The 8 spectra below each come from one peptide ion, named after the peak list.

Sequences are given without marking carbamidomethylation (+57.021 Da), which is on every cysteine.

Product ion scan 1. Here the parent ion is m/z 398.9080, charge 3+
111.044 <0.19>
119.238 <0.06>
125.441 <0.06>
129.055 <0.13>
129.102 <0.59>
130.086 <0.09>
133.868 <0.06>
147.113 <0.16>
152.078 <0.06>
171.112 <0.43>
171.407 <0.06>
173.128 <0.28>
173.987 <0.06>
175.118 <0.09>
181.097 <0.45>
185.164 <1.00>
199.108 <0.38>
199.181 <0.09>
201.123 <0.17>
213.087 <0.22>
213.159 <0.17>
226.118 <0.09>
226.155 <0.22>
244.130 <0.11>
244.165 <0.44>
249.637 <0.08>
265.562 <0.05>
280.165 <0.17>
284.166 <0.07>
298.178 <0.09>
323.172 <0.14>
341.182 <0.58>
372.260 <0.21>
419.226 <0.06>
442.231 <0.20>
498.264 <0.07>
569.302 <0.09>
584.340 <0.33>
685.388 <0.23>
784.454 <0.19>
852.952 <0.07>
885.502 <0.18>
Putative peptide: VIPTVTPDKPK (prob. 99%)
Mods: none
Precursor error: +0.2 ppm
Matched intensity: 57%
From protein: Zinc finger protein 318 (ZNF318, Q5VUA4)
Position in protein: 837-847
Annotation:
111.044 <0.19> (unknown)
119.238 <0.06> (unknown)
125.441 <0.06> (unknown)
129.055 <0.13> (unknown)
129.102 <0.59> (y1-H2O+)
130.086 <0.09> (y1-NH3+)
133.868 <0.06> (unknown)
147.113 <0.16> (y1+)
152.078 <0.06> (unknown)
171.112 <0.43> (unknown)
171.407 <0.06> (unknown)
173.128 <0.28> (unknown)
173.987 <0.06> (unknown)
175.118 <0.09> (unknown)
181.097 <0.45> (unknown)
185.164 <1.00> (a2+)
199.108 <0.38> (unknown)
199.181 <0.09> (unknown)
201.123 <0.17> (unknown)
213.087 <0.22> (unknown)
213.159 <0.17> (b2+)
226.118 <0.09> (unknown)
226.155 <0.22> (y2-H2O+)
244.130 <0.11> (unknown)
244.165 <0.44> (y2+)
249.637 <0.08> (unknown)
265.562 <0.05> (unknown)
280.165 <0.17> (internal PTV-H2O)
284.166 <0.07> (unknown)
298.178 <0.09> (internal PTV)
323.172 <0.14> (unknown)
341.182 <0.58> (internal PDK)
372.260 <0.21> (y3+)
419.226 <0.06> (unknown)
442.231 <0.20> (internal TPDK)
498.264 <0.07> (unknown)
569.302 <0.09> (unknown)
584.340 <0.33> (y5+)
685.388 <0.23> (y6+)
784.454 <0.19> (y7+)
852.952 <0.07> (unknown)
885.502 <0.18> (y8+)

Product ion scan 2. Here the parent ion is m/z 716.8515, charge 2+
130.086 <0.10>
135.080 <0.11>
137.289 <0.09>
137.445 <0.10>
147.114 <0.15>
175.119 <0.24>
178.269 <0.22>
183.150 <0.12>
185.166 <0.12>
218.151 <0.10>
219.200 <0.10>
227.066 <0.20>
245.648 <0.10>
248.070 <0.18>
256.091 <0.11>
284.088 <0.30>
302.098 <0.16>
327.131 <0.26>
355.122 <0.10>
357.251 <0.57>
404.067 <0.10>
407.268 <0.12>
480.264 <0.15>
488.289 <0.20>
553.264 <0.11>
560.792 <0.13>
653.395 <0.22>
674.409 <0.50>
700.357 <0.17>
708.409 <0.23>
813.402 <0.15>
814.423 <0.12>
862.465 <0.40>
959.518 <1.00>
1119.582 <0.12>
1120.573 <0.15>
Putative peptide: EDGATPPDGSVFIK (prob. 90%)
Mods: none
Precursor error: +0.2 ppm
Matched intensity: 38%
From protein: Tetratricopeptide repeat protein 33 (TTC33, Q6PID6)
Position in protein: 247-260
Annotation:
130.086 <0.10> (y1-NH3+)
135.080 <0.11> (unknown)
137.289 <0.09> (unknown)
137.445 <0.10> (unknown)
147.114 <0.15> (y1+)
175.119 <0.24> (unknown)
178.269 <0.22> (unknown)
183.150 <0.12> (unknown)
185.166 <0.12> (unknown)
218.151 <0.10> (unknown)
219.200 <0.10> (unknown)
227.066 <0.20> (b2-H2O+)
245.648 <0.10> (unknown)
248.070 <0.18> (unknown)
256.091 <0.11> (unknown)
284.088 <0.30> (b3-H2O+)
302.098 <0.16> (b3+)
327.131 <0.26> (unknown)
355.122 <0.10> (b4-H2O+)
357.251 <0.57> (unknown)
404.067 <0.10> (unknown)
407.268 <0.12> (y3+)
480.264 <0.15> (y9++)
488.289 <0.20> (unknown)
553.264 <0.11> (internal PPDGSV)
560.792 <0.13> (unknown)
653.395 <0.22> (unknown)
674.409 <0.50> (unknown)
700.357 <0.17> (unknown)
708.409 <0.23> (unknown)
813.402 <0.15> (unknown)
814.423 <0.12> (unknown)
862.465 <0.40> (y8+)
959.518 <1.00> (y9+)
1119.582 <0.12> (unknown)
1120.573 <0.15> (unknown)

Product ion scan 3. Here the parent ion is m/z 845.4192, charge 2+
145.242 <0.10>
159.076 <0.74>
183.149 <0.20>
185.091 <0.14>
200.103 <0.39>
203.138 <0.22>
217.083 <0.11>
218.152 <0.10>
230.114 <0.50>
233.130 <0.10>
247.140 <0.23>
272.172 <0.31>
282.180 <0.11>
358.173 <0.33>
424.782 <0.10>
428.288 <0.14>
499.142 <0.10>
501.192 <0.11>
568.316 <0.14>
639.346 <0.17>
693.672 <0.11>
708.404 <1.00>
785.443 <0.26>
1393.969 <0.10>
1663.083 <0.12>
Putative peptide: SAAQPIGGSLNSTTDSAL (prob. 90%)
Mods: none
Precursor error: +1.3 ppm
Matched intensity: 33%
From protein: Regulator of G-protein signaling 14 (RGS14, O43566)
Position in protein: 549-566
Annotation:
145.242 <0.10> (unknown)
159.076 <0.74> (b2+)
183.149 <0.20> (unknown)
185.091 <0.14> (unknown)
200.103 <0.39> (unknown)
203.138 <0.22> (y2+)
217.083 <0.11> (unknown)
218.152 <0.10> (unknown)
230.114 <0.50> (b3+)
233.130 <0.10> (unknown)
247.140 <0.23> (unknown)
272.172 <0.31> (unknown)
282.180 <0.11> (unknown)
358.173 <0.33> (b4+)
424.782 <0.10> (unknown)
428.288 <0.14> (unknown)
499.142 <0.10> (unknown)
501.192 <0.11> (unknown)
568.316 <0.14> (b6+)
639.346 <0.17> (unknown)
693.672 <0.11> (unknown)
708.404 <1.00> (unknown)
785.443 <0.26> (unknown)
1393.969 <0.10> (unknown)
1663.083 <0.12> (unknown)

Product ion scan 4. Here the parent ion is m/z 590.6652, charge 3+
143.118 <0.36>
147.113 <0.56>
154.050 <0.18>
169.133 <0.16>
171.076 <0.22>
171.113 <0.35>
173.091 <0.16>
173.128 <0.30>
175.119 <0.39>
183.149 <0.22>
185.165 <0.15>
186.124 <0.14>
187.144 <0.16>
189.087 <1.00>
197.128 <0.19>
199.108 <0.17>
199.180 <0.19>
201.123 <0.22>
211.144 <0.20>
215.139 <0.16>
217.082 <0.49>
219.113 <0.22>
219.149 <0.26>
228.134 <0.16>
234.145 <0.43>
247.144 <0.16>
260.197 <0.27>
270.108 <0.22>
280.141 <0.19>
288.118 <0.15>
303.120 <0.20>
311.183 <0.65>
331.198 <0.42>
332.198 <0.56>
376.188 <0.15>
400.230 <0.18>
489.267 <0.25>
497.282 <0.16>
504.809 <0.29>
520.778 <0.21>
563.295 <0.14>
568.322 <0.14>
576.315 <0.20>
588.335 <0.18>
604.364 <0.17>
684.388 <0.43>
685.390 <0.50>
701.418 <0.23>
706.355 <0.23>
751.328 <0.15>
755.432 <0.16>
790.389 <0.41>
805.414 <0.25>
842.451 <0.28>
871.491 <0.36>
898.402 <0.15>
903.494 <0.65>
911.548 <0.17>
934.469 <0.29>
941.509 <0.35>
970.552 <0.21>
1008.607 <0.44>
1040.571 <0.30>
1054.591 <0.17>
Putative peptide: YPTQSGKPPLLVSAPSK (prob. 99%)
Mods: none
Precursor error: +0.8 ppm
Matched intensity: 20%
From protein: ATP-dependent RNA helicase DDX24 (DDX24, Q9GZR7)
Position in protein: 809-825
Annotation:
143.118 <0.36> (unknown)
147.113 <0.56> (y1+)
154.050 <0.18> (unknown)
169.133 <0.16> (unknown)
171.076 <0.22> (unknown)
171.113 <0.35> (unknown)
173.091 <0.16> (unknown)
173.128 <0.30> (unknown)
175.119 <0.39> (unknown)
183.149 <0.22> (unknown)
185.165 <0.15> (unknown)
186.124 <0.14> (unknown)
187.144 <0.16> (unknown)
189.087 <1.00> (unknown)
197.128 <0.19> (unknown)
199.108 <0.17> (unknown)
199.180 <0.19> (unknown)
201.123 <0.22> (unknown)
211.144 <0.20> (unknown)
215.139 <0.16> (unknown)
217.082 <0.49> (unknown)
219.113 <0.22> (unknown)
219.149 <0.26> (unknown)
228.134 <0.16> (unknown)
234.145 <0.43> (y2+)
247.144 <0.16> (unknown)
260.197 <0.27> (unknown)
270.108 <0.22> (unknown)
280.141 <0.19> (unknown)
288.118 <0.15> (unknown)
303.120 <0.20> (unknown)
311.183 <0.65> (unknown)
331.198 <0.42> (y3+)
332.198 <0.56> (unknown)
376.188 <0.15> (unknown)
400.230 <0.18> (unknown)
489.267 <0.25> (y5+)
497.282 <0.16> (unknown)
504.809 <0.29> (y10++)
520.778 <0.21> (unknown)
563.295 <0.14> (unknown)
568.322 <0.14> (unknown)
576.315 <0.20> (unknown)
588.335 <0.18> (y6+)
604.364 <0.17> (unknown)
684.388 <0.43> (y7-NH3+)
685.390 <0.50> (unknown)
701.418 <0.23> (y7+)
706.355 <0.23> (unknown)
751.328 <0.15> (unknown)
755.432 <0.16> (y15++)
790.389 <0.41> (unknown)
805.414 <0.25> (unknown)
842.451 <0.28> (unknown)
871.491 <0.36> (unknown)
898.402 <0.15> (unknown)
903.494 <0.65> (unknown)
911.548 <0.17> (y9+)
934.469 <0.29> (unknown)
941.509 <0.35> (unknown)
970.552 <0.21> (unknown)
1008.607 <0.44> (y10+)
1040.571 <0.30> (unknown)
1054.591 <0.17> (unknown)

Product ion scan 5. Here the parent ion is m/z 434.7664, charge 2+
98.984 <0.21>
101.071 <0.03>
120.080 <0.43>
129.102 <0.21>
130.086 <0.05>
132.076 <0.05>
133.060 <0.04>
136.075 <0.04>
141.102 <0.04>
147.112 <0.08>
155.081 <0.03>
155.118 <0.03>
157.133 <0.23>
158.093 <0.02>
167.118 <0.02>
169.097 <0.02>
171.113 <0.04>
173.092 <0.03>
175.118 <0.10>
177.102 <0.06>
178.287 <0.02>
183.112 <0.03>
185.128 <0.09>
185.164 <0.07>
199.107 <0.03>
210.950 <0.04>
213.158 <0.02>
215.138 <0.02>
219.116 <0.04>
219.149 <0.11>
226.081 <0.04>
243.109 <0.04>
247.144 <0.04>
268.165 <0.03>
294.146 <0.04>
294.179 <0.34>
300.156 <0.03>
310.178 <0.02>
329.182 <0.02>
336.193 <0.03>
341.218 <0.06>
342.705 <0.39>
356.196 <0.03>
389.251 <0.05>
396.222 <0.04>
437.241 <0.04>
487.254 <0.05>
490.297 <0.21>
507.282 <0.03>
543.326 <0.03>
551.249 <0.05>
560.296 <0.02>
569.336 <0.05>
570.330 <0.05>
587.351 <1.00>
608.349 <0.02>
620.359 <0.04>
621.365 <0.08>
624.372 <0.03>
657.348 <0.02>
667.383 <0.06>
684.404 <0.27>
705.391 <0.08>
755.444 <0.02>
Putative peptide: LAPPTTIR (prob. 99%)
Mods: none
Precursor error: +0.5 ppm
Matched intensity: 55%
From protein: Sorting nexin-25 (SNX25, Q9H3E2)
Position in protein: 752-759
Annotation:
98.984 <0.21> (unknown)
101.071 <0.03> (unknown)
120.080 <0.43> (unknown)
129.102 <0.21> (unknown)
130.086 <0.05> (unknown)
132.076 <0.05> (unknown)
133.060 <0.04> (unknown)
136.075 <0.04> (unknown)
141.102 <0.04> (internal AP-CO)
147.112 <0.08> (unknown)
155.081 <0.03> (unknown)
155.118 <0.03> (unknown)
157.133 <0.23> (a2+)
158.093 <0.02> (y1-NH3+)
167.118 <0.02> (b2-H2O+)
169.097 <0.02> (internal AP)
171.113 <0.04> (internal PT-CO)
173.092 <0.03> (unknown)
175.118 <0.10> (y1+)
177.102 <0.06> (unknown)
178.287 <0.02> (unknown)
183.112 <0.03> (unknown)
185.128 <0.09> (b2+)
185.164 <0.07> (unknown)
199.107 <0.03> (internal PT)
210.950 <0.04> (unknown)
213.158 <0.02> (unknown)
215.138 <0.02> (internal TI)
219.116 <0.04> (unknown)
219.149 <0.11> (unknown)
226.081 <0.04> (unknown)
243.109 <0.04> (unknown)
247.144 <0.04> (unknown)
268.165 <0.03> (unknown)
294.146 <0.04> (unknown)
294.179 <0.34> (y5++)
300.156 <0.03> (internal PTT)
310.178 <0.02> (unknown)
329.182 <0.02> (unknown)
336.193 <0.03> (unknown)
341.218 <0.06> (unknown)
342.705 <0.39> (y6++)
356.196 <0.03> (unknown)
389.251 <0.05> (y3+)
396.222 <0.04> (unknown)
437.241 <0.04> (unknown)
487.254 <0.05> (unknown)
490.297 <0.21> (y4+)
507.282 <0.03> (unknown)
543.326 <0.03> (unknown)
551.249 <0.05> (unknown)
560.296 <0.02> (unknown)
569.336 <0.05> (y5-H2O+)
570.330 <0.05> (y5-NH3+)
587.351 <1.00> (y5+)
608.349 <0.02> (unknown)
620.359 <0.04> (unknown)
621.365 <0.08> (unknown)
624.372 <0.03> (unknown)
657.348 <0.02> (unknown)
667.383 <0.06> (y6-NH3+)
684.404 <0.27> (y6+)
705.391 <0.08> (unknown)
755.444 <0.02> (y7+)

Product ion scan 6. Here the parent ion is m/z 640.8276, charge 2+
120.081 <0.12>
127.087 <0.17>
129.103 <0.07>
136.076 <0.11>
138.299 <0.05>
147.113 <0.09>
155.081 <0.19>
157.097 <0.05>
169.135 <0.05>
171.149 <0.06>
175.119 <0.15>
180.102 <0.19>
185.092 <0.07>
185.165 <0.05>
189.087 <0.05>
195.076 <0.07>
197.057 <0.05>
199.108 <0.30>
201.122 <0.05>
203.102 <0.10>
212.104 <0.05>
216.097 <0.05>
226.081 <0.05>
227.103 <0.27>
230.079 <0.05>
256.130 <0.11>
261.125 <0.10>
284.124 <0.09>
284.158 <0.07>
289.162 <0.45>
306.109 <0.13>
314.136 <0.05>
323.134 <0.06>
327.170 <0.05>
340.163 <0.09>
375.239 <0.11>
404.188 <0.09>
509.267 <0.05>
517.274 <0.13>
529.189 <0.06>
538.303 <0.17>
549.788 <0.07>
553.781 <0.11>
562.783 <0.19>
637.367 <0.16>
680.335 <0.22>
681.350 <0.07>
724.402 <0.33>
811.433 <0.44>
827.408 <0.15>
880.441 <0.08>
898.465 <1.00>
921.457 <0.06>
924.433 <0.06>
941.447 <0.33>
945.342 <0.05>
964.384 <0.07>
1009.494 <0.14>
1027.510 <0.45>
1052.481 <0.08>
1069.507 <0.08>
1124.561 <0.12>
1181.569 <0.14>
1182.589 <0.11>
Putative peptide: VGPESSSVYSIR (prob. 99%)
Mods: none
Precursor error: -0.1 ppm
Matched intensity: 56%
From protein: Transmembrane channel-like protein 8 (TMC8, Q8IU68)
Position in protein: 191-202
Annotation:
120.081 <0.12> (unknown)
127.087 <0.17> (internal GP-CO)
129.103 <0.07> (a2+)
136.076 <0.11> (immonium Y)
138.299 <0.05> (unknown)
147.113 <0.09> (unknown)
155.081 <0.19> (internal GP)
157.097 <0.05> (b2+)
169.135 <0.05> (unknown)
171.149 <0.06> (unknown)
175.119 <0.15> (y1+)
180.102 <0.19> (unknown)
185.092 <0.07> (unknown)
185.165 <0.05> (unknown)
189.087 <0.05> (unknown)
195.076 <0.07> (unknown)
197.057 <0.05> (unknown)
199.108 <0.30> (internal PE-CO)
201.122 <0.05> (internal SI)
203.102 <0.10> (unknown)
212.104 <0.05> (unknown)
216.097 <0.05> (unknown)
226.081 <0.05> (unknown)
227.103 <0.27> (internal PE)
230.079 <0.05> (unknown)
256.130 <0.11> (unknown)
261.125 <0.10> (unknown)
284.124 <0.09> (internal GPE)
284.158 <0.07> (unknown)
289.162 <0.45> (unknown)
306.109 <0.13> (unknown)
314.136 <0.05> (internal PES)
323.134 <0.06> (unknown)
327.170 <0.05> (unknown)
340.163 <0.09> (unknown)
375.239 <0.11> (y3+)
404.188 <0.09> (unknown)
509.267 <0.05> (unknown)
517.274 <0.13> (unknown)
529.189 <0.06> (unknown)
538.303 <0.17> (y4+)
549.788 <0.07> (unknown)
553.781 <0.11> (y10-H2O++)
562.783 <0.19> (y10++)
637.367 <0.16> (y5+)
680.335 <0.22> (unknown)
681.350 <0.07> (unknown)
724.402 <0.33> (y6+)
811.433 <0.44> (y7+)
827.408 <0.15> (unknown)
880.441 <0.08> (y8-H2O+)
898.465 <1.00> (y8+)
921.457 <0.06> (unknown)
924.433 <0.06> (unknown)
941.447 <0.33> (unknown)
945.342 <0.05> (unknown)
964.384 <0.07> (unknown)
1009.494 <0.14> (y9-H2O+)
1027.510 <0.45> (y9+)
1052.481 <0.08> (unknown)
1069.507 <0.08> (unknown)
1124.561 <0.12> (y10+)
1181.569 <0.14> (y11+)
1182.589 <0.11> (unknown)

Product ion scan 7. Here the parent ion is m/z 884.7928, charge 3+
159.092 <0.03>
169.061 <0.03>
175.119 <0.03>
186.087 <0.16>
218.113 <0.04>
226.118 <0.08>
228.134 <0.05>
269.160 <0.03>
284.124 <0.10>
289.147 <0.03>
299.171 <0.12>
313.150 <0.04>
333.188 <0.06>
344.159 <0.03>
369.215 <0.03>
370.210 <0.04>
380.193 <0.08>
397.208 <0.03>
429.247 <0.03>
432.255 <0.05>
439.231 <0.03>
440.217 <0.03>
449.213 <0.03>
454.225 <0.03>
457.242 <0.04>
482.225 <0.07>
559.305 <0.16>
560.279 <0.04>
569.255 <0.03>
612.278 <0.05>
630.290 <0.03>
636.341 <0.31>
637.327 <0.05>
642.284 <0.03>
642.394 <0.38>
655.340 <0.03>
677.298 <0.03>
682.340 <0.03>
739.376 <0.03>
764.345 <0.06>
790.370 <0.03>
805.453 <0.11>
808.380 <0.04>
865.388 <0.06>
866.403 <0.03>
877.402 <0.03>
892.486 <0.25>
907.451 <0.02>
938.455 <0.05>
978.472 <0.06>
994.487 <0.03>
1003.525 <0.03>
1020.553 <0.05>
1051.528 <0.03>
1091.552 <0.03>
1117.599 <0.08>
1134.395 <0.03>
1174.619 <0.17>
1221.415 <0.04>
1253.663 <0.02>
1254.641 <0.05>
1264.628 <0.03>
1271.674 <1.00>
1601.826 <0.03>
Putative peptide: ANLASPTPADIGSSVPGPQSYPIVTGR (prob. 99%)
Mods: none
Precursor error: +0.4 ppm
Matched intensity: 81%
From protein: Paired box protein Pax-5 (PAX5, Q02548)
Position in protein: 279-305
Annotation:
159.092 <0.03> (unknown)
169.061 <0.03> (b2-NH3+)
175.119 <0.03> (y1+)
186.087 <0.16> (b2+)
218.113 <0.04> (unknown)
226.118 <0.08> (internal PQ)
228.134 <0.05> (internal NL)
269.160 <0.03> (unknown)
284.124 <0.10> (internal PAD)
289.147 <0.03> (unknown)
299.171 <0.12> (b3+)
313.150 <0.04> (internal PQS)
333.188 <0.06> (y3+)
344.159 <0.03> (unknown)
369.215 <0.03> (internal LASP)
370.210 <0.04> (b4+)
380.193 <0.08> (internal PGPQ)
397.208 <0.03> (internal PADI)
429.247 <0.03> (a5+)
432.255 <0.05> (y4+)
439.231 <0.03> (b5-H2O+)
440.217 <0.03> (b5-NH3+)
449.213 <0.03> (unknown)
454.225 <0.03> (unknown)
457.242 <0.04> (b5+)
482.225 <0.07> (internal PTPAD)
559.305 <0.16> (y10++)
560.279 <0.04> (unknown)
569.255 <0.03> (unknown)
612.278 <0.05> (unknown)
630.290 <0.03> (internal PGPQSY)
636.341 <0.31> (y12++)
637.327 <0.05> (b7-H2O+)
642.284 <0.03> (unknown)
642.394 <0.38> (y6+)
655.340 <0.03> (b7+)
677.298 <0.03> (unknown)
682.340 <0.03> (unknown)
739.376 <0.03> (unknown)
764.345 <0.06> (unknown)
790.370 <0.03> (unknown)
805.453 <0.11> (y7+)
808.380 <0.04> (unknown)
865.388 <0.06> (unknown)
866.403 <0.03> (unknown)
877.402 <0.03> (unknown)
892.486 <0.25> (y8+)
907.451 <0.02> (unknown)
938.455 <0.05> (b10+)
978.472 <0.06> (unknown)
994.487 <0.03> (unknown)
1003.525 <0.03> (y9-NH3+)
1020.553 <0.05> (y9+)
1051.528 <0.03> (b11+)
1091.552 <0.03> (unknown)
1117.599 <0.08> (y10+)
1134.395 <0.03> (unknown)
1174.619 <0.17> (y11+)
1221.415 <0.04> (unknown)
1253.663 <0.02> (y12-H2O+)
1254.641 <0.05> (y12-NH3+)
1264.628 <0.03> (b14-H2O+)
1271.674 <1.00> (y12+)
1601.826 <0.03> (y16+)

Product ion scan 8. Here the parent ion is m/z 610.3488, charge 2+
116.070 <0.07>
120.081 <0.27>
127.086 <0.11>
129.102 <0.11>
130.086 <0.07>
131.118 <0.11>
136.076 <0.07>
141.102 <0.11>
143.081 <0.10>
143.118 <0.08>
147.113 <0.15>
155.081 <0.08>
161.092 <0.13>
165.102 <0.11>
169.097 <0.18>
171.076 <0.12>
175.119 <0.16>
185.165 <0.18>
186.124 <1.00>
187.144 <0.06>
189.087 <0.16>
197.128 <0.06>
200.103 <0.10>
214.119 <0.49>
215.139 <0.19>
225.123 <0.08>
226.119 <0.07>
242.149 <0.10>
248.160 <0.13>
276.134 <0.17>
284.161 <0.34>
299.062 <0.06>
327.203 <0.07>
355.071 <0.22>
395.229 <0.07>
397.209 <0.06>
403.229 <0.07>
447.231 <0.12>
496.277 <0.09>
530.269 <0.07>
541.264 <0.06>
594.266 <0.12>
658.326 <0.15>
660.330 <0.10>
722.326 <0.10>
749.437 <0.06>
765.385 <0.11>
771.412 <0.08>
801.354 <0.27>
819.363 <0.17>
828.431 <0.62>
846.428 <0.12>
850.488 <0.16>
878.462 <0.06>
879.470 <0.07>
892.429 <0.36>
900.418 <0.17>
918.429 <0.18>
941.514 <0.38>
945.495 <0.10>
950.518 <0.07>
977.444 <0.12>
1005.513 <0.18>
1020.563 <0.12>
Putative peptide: QAAVTSTSLTIK (prob. 90%)
Mods: none
Precursor error: +0.9 ppm
Matched intensity: 7%
From protein: B-cell receptor CD22 (CD22, P20273)
Position in protein: 185-196
Annotation:
116.070 <0.07> (unknown)
120.081 <0.27> (unknown)
127.086 <0.11> (unknown)
129.102 <0.11> (y1-H2O+)
130.086 <0.07> (y1-NH3+)
131.118 <0.11> (unknown)
136.076 <0.07> (unknown)
141.102 <0.11> (unknown)
143.081 <0.10> (unknown)
143.118 <0.08> (unknown)
147.113 <0.15> (y1+)
155.081 <0.08> (unknown)
161.092 <0.13> (unknown)
165.102 <0.11> (unknown)
169.097 <0.18> (unknown)
171.076 <0.12> (unknown)
175.119 <0.16> (unknown)
185.165 <0.18> (unknown)
186.124 <1.00> (unknown)
187.144 <0.06> (unknown)
189.087 <0.16> (unknown)
197.128 <0.06> (unknown)
200.103 <0.10> (b2+)
214.119 <0.49> (unknown)
215.139 <0.19> (unknown)
225.123 <0.08> (unknown)
226.119 <0.07> (unknown)
242.149 <0.10> (unknown)
248.160 <0.13> (unknown)
276.134 <0.17> (unknown)
284.161 <0.34> (unknown)
299.062 <0.06> (unknown)
327.203 <0.07> (unknown)
355.071 <0.22> (unknown)
395.229 <0.07> (unknown)
397.209 <0.06> (unknown)
403.229 <0.07> (unknown)
447.231 <0.12> (unknown)
496.277 <0.09> (unknown)
530.269 <0.07> (unknown)
541.264 <0.06> (b6-NH3+)
594.266 <0.12> (unknown)
658.326 <0.15> (unknown)
660.330 <0.10> (unknown)
722.326 <0.10> (unknown)
749.437 <0.06> (y7+)
765.385 <0.11> (unknown)
771.412 <0.08> (unknown)
801.354 <0.27> (unknown)
819.363 <0.17> (unknown)
828.431 <0.62> (unknown)
846.428 <0.12> (unknown)
850.488 <0.16> (y8+)
878.462 <0.06> (unknown)
879.470 <0.07> (unknown)
892.429 <0.36> (unknown)
900.418 <0.17> (unknown)
918.429 <0.18> (unknown)
941.514 <0.38> (unknown)
945.495 <0.10> (unknown)
950.518 <0.07> (unknown)
977.444 <0.12> (unknown)
1005.513 <0.18> (unknown)
1020.563 <0.12> (unknown)

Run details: The biological source of the sample is Homo sapiens. Protease used: trypsin. Instrument: Orbitrap Fusion Lumos; fragmentation: HCD.